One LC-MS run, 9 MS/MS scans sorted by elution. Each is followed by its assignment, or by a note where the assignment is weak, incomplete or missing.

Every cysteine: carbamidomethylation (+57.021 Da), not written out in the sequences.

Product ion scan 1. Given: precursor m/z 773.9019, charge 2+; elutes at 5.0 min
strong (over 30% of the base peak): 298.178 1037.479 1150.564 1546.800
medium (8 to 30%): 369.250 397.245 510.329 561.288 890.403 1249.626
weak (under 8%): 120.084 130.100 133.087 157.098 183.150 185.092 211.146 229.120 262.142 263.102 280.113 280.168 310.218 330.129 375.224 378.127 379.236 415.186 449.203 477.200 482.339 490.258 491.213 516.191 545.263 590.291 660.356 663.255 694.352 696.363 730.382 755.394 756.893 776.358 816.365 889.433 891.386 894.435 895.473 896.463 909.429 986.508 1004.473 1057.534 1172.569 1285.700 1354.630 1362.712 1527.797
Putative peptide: SPLVIFDDVADIDK
Probability correct: 99%
Runners-up: nothing close
Mods: none
Precursor error: -2.2 ppm
Bonds covered: 11 of 13
Observed mass: 1545.789 Da
Annotated peaks: immonium F 120.084; a2 157.098; b2 185.092; DI internal 229.120; y2 262.142; FD internal 263.102; b3-H2O 280.168; b3 298.178; DDV internal 330.129; a4 369.250; y3 375.224; FDD internal 378.127; b4-H2O 379.236; b4 397.245; FDDV internal 477.200; y4 490.258; IFDD internal 491.213; b5 510.329; y5 561.288; y6 660.356; y13^2 730.382; y8 890.403; b9 986.508; y9 1037.479; y10 1150.564; b11 1172.569; y11 1249.626; y12 1362.712; parent 1546.800

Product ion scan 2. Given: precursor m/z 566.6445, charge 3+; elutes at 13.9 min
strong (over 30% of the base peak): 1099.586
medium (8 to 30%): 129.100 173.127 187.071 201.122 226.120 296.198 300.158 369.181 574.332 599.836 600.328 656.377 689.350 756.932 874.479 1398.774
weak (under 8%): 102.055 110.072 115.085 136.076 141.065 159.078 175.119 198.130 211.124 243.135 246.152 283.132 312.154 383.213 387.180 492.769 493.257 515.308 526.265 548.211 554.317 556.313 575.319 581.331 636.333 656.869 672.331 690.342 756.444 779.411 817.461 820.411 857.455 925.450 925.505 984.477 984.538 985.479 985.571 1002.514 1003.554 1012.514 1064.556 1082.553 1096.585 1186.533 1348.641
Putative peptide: GELSLVPQGKDQSLAR
Probability correct: 99%
Runners-up: nothing close
Mods: none
Precursor error: +0.5 ppm
Bonds covered: 12 of 15
Observed mass: 1696.912 Da
Annotated peaks: immonium E 102.055; a2 159.078; y1 175.119; b2 187.071; LS internal 201.122; PQ internal 226.120; EL internal 243.135; y2 246.152; b3 300.158; b4-H2O 369.181; b4 387.180; y9-H2O^2 492.769; y9-NH3^2 493.257; PQGKD internal 526.265; y5-H2O 556.313; y5 574.332; b6-H2O 581.331; y11^2 599.836; y12^2 656.377; y6-NH3 672.331; y6 689.350; y14^2 756.444; y7 817.461; y8-NH3 857.455; y8 874.479; y9-H2O 984.538; y9 1002.514; y10-NH3 1082.553; y10 1099.586; y13 1398.774

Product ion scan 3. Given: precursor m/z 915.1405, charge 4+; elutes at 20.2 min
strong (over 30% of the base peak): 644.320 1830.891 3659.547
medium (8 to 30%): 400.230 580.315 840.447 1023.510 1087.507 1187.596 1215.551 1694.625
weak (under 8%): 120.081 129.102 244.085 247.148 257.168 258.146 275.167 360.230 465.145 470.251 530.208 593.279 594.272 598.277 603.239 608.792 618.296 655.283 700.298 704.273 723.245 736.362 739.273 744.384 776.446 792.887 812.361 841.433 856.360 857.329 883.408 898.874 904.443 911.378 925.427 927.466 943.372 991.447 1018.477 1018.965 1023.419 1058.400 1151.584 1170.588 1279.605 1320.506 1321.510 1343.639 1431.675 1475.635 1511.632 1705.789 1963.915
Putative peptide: AKHDSDSDSDFDSSEATSAPRS[+79.9663]PTPLEEEVDQK
Probability correct: 50%
Runners-up: AKHDSDSDSDFDSSEATS[+79.9663]APRSPTPLEEEVDQK 15%; AKHDSDSDSDFDSSEATSAPRSPT[+79.9663]PLEEEVDQK 10%; AKHDSDSDSDFDSSEAT[+79.9663]SAPRSPTPLEEEVDQK 5%; none of these 20%
The site of the modification is ambiguous.
Observed mass: 3656.533 Da
Annotated peaks (first sequence): immonium F 120.081; y1-H2O 129.102; y2-NH3 258.146; y2 275.167; b11^2 603.239; b13^2 704.273; b14-NH3^2 739.273; b8 856.360; b9 943.372; b10 1058.400; y10 1187.596; b12 1320.506; b12 isotope 1321.510; b28-H2O^2 1511.632; b16 1694.625; y17 1963.915

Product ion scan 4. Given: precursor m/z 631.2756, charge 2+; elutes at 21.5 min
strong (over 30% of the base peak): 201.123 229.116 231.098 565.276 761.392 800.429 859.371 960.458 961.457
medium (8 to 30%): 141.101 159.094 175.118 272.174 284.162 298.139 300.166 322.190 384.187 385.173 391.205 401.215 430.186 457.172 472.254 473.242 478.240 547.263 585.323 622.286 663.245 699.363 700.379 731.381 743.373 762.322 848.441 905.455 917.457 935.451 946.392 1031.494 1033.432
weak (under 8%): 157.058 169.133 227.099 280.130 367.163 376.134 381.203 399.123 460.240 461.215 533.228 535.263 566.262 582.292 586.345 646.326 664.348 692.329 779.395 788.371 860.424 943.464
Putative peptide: DLSSPVSSS[+79.9663]FR
Probability correct: 90%
Runners-up: DLSSPVSS[+79.9663]SFR 10%
The site of the modification is ambiguous.
Mods: phosphorylation on S9
Precursor error: -1.7 ppm
Bonds covered: 7 of 10
Observed mass: 1260.537 Da
Annotated peaks (first sequence): y1 175.118; a2 201.123; b2 229.116; b3-H2O 298.139; y2 322.190; y7-H3PO4^2 381.203; b4-H2O 385.173; y3-H3PO4 391.205; y7^2 430.186; y4-H3PO4 478.240; y5-H3PO4 565.276; parent-H3PO4^2 582.292; y5 663.245; y6-H3PO4 664.348; y7-H3PO4 761.392; y6 762.322; y8-H3PO4 848.441; y7 859.371; y9-H3PO4 935.451; y8 946.392; y9 1033.432
Likely also present: IWCTNLAPER, 2+, precursor 630.31. Ions: y3 401.215; b6 788.371; y7 800.429; y8 960.458

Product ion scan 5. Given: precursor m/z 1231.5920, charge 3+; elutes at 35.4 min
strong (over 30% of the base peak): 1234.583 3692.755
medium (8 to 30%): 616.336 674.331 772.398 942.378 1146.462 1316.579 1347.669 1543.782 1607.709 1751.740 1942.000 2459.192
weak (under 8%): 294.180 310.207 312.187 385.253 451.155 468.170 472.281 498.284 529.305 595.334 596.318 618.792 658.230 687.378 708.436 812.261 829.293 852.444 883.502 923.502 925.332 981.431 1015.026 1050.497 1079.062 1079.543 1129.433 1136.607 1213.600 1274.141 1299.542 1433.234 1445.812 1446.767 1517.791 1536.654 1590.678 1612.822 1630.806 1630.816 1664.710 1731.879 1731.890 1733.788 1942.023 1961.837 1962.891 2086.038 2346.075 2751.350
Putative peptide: NYGCYGNLGFGLGYAGSPLTSPVLPSS[+79.9663]PVASGSPLR
Probability correct: 98%
Runners-up: nothing close
Mods: phosphorylation on S27
Precursor error: +4.3 ppm
Bonds covered: 21 of 35
Observed mass: 3691.754 Da
Annotated peaks: y3 385.253; SS[+79.9663]PV internal 451.155; y4 472.281; y5 529.305; y6 616.336; b5 658.230; y13^2 674.331; y7 687.378; y15^2 772.398; b7-NH3 812.261; b7 829.293; y9 883.502; b8 942.378; y20^2 1015.026; y10 1050.497; y22^2 1079.062; b10-NH3 1129.433; y12-H3PO4 1136.607; b10 1146.462; y12 1234.583; y26^2 1274.141; b12-NH3 1299.542; b12 1316.579; y13 1347.669; y15-H3PO4 1445.812; b14 1536.654; y15 1543.782; b15-NH3 1590.678; b15 1607.709; y16-H2O 1612.822; y16 1630.816; b16 1664.710; y17 1731.879; b17 1751.740; y19 1942.000; y21 2086.038; b23 2346.075; b24 2459.192; y28 2751.350; parent 3692.755

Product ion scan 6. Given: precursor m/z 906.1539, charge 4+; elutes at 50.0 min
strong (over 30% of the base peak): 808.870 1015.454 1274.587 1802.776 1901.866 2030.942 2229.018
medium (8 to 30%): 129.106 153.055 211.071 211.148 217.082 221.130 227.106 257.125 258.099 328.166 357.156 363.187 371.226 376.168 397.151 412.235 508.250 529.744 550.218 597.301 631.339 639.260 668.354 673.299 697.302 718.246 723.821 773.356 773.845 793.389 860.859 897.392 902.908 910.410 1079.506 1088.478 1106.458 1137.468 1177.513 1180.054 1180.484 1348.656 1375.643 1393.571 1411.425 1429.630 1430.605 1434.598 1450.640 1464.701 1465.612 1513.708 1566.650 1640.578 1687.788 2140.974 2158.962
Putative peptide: KIEPEASS[+79.9663]PSASEAQQVDAAVGDTDDNRYTSFR
Probability correct: 65%
Runners-up: KIEPEAS[+79.9663]SPSASEAQQVDAAVGDTDDNRYTSFR 20%; KIEPEASSPS[+79.9663]ASEAQQVDAAVGDTDDNRYTSFR 5%
The site of the modification is ambiguous.
Observed mass: 3620.586 Da
Annotated peaks (first sequence): SE internal 217.082; QQ internal 257.125; y5-H2O^2 328.166; b3 371.226; RYTS internal 508.250; y8^2 529.744; b6 668.354; b13^2 697.302; y12^2 723.821; y13^2 773.356; y14^2 808.870; b16^2 860.859; b17^2 910.410; y18^2 1015.454; y19^2 1079.506; b21^2 1088.478; b10 1106.458; b11 1177.513; y10 1274.587; b13 1393.571; y15 1687.788; y16 1802.776; y17 1901.866; y19-NH3 2140.974; b21-NH3 2158.962; y20 2229.018

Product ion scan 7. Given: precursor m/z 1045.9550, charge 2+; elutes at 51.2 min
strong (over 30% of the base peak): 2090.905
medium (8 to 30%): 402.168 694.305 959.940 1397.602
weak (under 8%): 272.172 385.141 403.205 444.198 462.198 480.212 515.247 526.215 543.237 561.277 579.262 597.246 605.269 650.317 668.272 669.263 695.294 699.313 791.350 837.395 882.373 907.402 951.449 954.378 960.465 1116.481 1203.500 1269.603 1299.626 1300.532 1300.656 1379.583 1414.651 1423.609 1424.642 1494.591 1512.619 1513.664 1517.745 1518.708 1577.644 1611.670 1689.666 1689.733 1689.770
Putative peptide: ASSSFVDPPSYADVAASS[+79.9663]PR
Probability correct: 85%
Runners-up: ASSSFVDPPSYADVAAS[+79.9663]SPR 15%
The site of the modification is ambiguous.
Mods: phosphorylation on S18
Precursor error: -1.9 ppm
Bonds covered: 10 of 19
Observed mass: 2089.895 Da
Annotated peaks (first sequence): y2 272.172; b5-H2O 462.198; b5 480.212; b6-H2O 561.277; y5 597.246; y13-H3PO4^2 650.317; y6 668.272; b7 694.305; y13^2 699.313; b8 791.350; y8 882.373; y10 1116.481; y11 1203.500; y13-H3PO4 1299.626; y12 1300.532; y13-H2O 1379.583; y13 1397.602; y14-H3PO4 1414.651; y14 1512.619; parent 2090.905

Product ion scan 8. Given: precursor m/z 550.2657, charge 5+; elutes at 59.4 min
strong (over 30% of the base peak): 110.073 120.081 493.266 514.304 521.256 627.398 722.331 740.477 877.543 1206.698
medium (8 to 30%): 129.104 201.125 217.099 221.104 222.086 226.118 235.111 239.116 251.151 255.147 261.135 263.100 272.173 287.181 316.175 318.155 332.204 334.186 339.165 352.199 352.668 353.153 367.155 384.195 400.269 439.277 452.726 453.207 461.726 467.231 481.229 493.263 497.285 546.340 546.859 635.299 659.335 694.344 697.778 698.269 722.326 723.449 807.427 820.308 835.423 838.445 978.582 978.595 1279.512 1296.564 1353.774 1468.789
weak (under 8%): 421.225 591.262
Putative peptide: RSAS[+79.9663]HNSLSGSDDFDLTHLLNKPR
Probability correct: 55%
Runners-up: RS[+79.9663]ASHNSLSGSDDFDLTHLLNKPR 40%
The site of the modification is ambiguous.
Observed mass: 2746.292 Da
Annotated peaks (first sequence): immonium H 110.073; immonium F 120.081; SL internal 201.125; TH-H2O internal 221.104; TH internal 239.116; HL internal 251.151; y2-NH3 255.147; b5-H3PO4^2 261.135; y2 272.173; a3 287.181; b6-H3PO4^2 318.155; LTH internal 352.199; b4-H3PO4 384.195; y3 400.269; y7^2 439.277; b9-H3PO4^2 461.726; y4-NH3 497.285; y4 514.304; b5-H3PO4 521.256; y9^2 546.340; parent-NH3^5 546.859; b12-H3PO4^2 591.262; y5 627.398; b6-H3PO4 635.299; b13^2 697.778; b14-H3PO4^2 722.326; b7-H3PO4 722.331; y6-NH3 723.449; y6 740.477; b7 820.308; b8-H3PO4 835.423; y7 877.543; y8 978.582; y10 1206.698; b12 1279.512; b13-H3PO4 1296.564; y11 1353.774; y12 1468.789

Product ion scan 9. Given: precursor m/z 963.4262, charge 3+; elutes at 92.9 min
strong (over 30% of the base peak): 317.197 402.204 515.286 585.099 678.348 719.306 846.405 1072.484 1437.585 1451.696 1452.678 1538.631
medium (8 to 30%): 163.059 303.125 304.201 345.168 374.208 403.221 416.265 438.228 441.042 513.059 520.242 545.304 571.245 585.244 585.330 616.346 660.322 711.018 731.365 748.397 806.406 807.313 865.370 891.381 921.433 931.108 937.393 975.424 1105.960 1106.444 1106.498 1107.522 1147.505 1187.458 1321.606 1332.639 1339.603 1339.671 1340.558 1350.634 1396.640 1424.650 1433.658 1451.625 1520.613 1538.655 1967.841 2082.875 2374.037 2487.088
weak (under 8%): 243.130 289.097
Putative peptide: STNVLYGADWGSVTPTS[+79.9663]PEDDAEVAAR
Probability correct: 95%
Runners-up: STNVLYGADWGSVTPT[+79.9663]SPEDDAEVAAR 5%
The site of the modification is ambiguous.
Mods: phosphorylation on S17
Precursor error: +0.6 ppm
Bonds covered: 18 of 26
Observed mass: 2887.257 Da
Annotated peaks (first sequence): b3 303.125; y3 317.197; b4 402.204; y4 416.265; b5 515.286; y5 545.304; y6 616.346; b6-H2O 660.322; b6 678.348; y13^2 719.306; y7 731.365; b8 806.406; y8 846.405; y17^2 891.381; b9 921.433; y9 975.424; y10 1072.484; y21^2 1105.960; b10 1107.522; b11-NH3 1147.505; b13-H2O 1332.639; y13-H3PO4 1339.603; y12 1340.558; b13 1350.634; b14-H2O 1433.658; y13 1437.585; b14 1451.696; y14-H2O 1520.613; y14 1538.631; y18 1967.841; y19 2082.875; y23 2487.088

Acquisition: The study asks how after-ripening, which reduces grain dormancy, changes phosphosignaling in barley embryos during water imbibition. Freshly harvested and after-ripened half-grains were imbibed for 0, 1, 3 and 10 h, and the phosphoproteomes of the dissected embryos were compared. Sample conditions: organism: Hordeum vulgare; strain: Golden Promise; material: embryo; extract: phosphopeptide enrichment (HAMMOC, titania). The protein sample was treated with trypsin for digestion. Spectra from TripleTOF 5600.